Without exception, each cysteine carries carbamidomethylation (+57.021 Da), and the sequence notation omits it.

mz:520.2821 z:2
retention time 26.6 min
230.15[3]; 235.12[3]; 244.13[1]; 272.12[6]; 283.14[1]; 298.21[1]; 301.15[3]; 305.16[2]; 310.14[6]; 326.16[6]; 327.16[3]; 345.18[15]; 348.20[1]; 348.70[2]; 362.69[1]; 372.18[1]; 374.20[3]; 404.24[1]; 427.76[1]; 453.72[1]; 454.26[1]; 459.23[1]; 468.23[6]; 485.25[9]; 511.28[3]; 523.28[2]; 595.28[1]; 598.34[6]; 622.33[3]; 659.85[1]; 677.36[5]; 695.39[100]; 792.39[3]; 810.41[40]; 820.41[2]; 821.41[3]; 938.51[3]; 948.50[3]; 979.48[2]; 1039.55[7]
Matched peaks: y3 +YFR at 485.25; y4 +L at 598.34; y5 +P at 695.39; y5++ at 348.20; y6 +D at 810.41; y7 +K at 938.51; b2 +TK at 230.15; b3 +D at 345.18; y3-NH3 at 468.23; prec-H2O++ at 511.28; int KDPL at 454.26
First choice: TKDPLYFR (confidence 99%)
PTMs: none | Matched intensity: 71% | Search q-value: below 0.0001 | From protein: Very-long-chain acyl-CoA synthetase (CCNA_02384, A0A0H3CAI6) | Protein positions: 565-572 | Order not shown by the fragments: Y6-R8

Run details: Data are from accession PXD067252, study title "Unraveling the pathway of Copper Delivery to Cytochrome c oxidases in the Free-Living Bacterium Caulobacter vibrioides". Organism: Caulobacter vibrioides NA1000. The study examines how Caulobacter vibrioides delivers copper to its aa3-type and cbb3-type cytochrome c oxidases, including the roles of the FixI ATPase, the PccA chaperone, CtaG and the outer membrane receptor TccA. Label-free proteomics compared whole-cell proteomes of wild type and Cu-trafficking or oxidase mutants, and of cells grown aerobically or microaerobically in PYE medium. Conditions of this sample: strain: NA1000; material: whole cells. The protein sample was treated with trypsin for digestion. Instrument of acquisition: timsTOF Pro.